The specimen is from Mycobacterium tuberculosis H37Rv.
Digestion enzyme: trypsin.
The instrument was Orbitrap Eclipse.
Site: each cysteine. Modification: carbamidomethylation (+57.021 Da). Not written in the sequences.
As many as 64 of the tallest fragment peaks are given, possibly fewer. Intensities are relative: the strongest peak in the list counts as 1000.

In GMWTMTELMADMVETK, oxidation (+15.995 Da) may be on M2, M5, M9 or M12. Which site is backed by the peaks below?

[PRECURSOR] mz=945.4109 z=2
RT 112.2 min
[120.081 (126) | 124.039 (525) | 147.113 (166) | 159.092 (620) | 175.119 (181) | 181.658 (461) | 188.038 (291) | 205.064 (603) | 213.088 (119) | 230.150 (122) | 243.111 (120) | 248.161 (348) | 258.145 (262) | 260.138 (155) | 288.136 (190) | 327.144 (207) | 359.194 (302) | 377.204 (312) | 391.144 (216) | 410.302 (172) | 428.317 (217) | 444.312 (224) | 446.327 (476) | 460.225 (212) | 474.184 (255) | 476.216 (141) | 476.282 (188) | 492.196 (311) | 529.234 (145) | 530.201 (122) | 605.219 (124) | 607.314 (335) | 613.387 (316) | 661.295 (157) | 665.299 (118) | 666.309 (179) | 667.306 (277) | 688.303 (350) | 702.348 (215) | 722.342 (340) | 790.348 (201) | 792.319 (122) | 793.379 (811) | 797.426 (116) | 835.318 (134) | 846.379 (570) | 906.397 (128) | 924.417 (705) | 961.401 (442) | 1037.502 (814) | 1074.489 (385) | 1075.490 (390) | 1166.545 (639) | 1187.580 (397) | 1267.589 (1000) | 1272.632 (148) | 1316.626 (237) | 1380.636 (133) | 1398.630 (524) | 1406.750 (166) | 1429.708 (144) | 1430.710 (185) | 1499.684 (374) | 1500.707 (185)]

Fits M2, not M5: b2 at 205.064, y12 at 1398.630 and y13 at 1499.684. The assignment to M2 agrees with y8 at 924.417, y9 at 1037.502 and y11 at 1267.589, while the assignment to M9 does not. Checked against y7 at 793.379, y9 at 1037.502 and y11 at 1267.589: M2 fits, no fit for M12. GM(ox)WTMTELMADMVETK, with M2 as the site.

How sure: confident, 99%
Interpreted peaks: y1 147.113, y2 248.161, y3 377.204, y5 607.314, y6 722.342, y7 793.379, y8 924.417, y9 1037.502, y10 1166.545, y11 1267.589, y12 1398.630, y13 1499.684, b2 205.064, b3 391.144, b4 492.196, y2-H2O 230.150, y3-H2O 359.194, y12-H2O 1380.636, b3-CH4SO 327.144, b4-H2O 474.184, b5-H2O 605.219, b7-H2O 835.318, internal-WT-CO 260.138, internal-WT 288.136, W immonium 159.092